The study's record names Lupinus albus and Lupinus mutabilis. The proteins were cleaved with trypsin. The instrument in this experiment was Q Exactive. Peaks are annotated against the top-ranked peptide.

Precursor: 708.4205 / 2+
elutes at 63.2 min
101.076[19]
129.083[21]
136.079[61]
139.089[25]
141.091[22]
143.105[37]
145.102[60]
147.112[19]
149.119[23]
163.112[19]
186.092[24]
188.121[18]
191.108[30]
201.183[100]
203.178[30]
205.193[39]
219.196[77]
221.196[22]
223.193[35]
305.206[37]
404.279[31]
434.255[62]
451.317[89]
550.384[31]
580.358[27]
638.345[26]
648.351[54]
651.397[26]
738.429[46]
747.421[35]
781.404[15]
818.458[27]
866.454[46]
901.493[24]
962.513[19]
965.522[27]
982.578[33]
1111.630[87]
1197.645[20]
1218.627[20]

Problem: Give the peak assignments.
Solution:
y1 +K(itraq8)	451.32
y2 +V	550.38
y6	982.58
b1 +(itraq8)-E	434.26
b3 +GF	638.35
b5 +ID	866.45
b6 +V	965.52

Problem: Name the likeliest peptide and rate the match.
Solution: (itraq8)-EGFIDVK(itraq8) (0.95)

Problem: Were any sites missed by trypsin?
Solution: No, none.

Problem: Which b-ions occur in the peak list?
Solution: b1, b3, b5 and b6.

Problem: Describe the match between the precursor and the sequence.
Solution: With a calculated m/z of 708.4213, the error comes to -1.2 ppm.

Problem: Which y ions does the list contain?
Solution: y1, y2 and y6.